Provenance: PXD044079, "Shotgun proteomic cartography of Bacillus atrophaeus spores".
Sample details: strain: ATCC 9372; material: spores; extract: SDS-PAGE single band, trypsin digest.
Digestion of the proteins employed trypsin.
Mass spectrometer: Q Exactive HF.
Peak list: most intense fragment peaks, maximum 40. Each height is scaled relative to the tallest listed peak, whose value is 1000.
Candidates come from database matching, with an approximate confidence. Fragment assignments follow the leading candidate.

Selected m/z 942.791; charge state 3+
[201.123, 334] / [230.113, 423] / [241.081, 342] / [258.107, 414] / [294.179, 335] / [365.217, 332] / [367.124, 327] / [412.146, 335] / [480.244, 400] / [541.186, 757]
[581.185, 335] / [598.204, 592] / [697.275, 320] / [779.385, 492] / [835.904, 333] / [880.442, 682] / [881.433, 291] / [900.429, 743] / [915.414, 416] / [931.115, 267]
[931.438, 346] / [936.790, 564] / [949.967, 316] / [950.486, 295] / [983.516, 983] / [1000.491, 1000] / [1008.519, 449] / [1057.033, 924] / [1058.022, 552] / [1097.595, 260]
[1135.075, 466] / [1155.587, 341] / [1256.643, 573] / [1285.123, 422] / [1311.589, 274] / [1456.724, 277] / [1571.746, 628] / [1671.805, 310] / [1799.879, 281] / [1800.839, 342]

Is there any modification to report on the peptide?
The answer is no.

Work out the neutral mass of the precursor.
Multiplying (m/z − 1.00728) by 3 gives a neutral mass of 2825.351 Da.

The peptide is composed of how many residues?
26 amino acid residues.

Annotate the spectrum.
y2: 294.179
y3: 365.217
y4: 480.244
y7: 779.385
y8: 880.442
y9: 1008.519
y10: 1155.587
y11: 1256.643
y13: 1456.724
y14: 1571.746
y15++: 835.904
y16: 1799.879
y16++: 900.429
y17++: 949.967
y18++: 1000.491
y19++: 1057.033
y21++: 1135.075
y24++: 1285.123
b2: 258.107
b2-NH3: 241.081
b4-NH3: 412.146
b5-NH3: 541.186
b6-NH3: 598.204
b7-NH3: 697.275
b17-H2O: 1800.839
a2: 230.113
precursor-H2O+++: 936.790
int TV: 201.123

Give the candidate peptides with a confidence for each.
QEGNEGVLTVEVDAETFKTALDDAFK (0.99)

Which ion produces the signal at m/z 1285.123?
m/z 1285.123 = y24++; the last 24 residues (GNEGVLTVEVDAETFKTALDDAFK), charge 2+.

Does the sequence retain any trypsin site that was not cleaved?
1, after K18.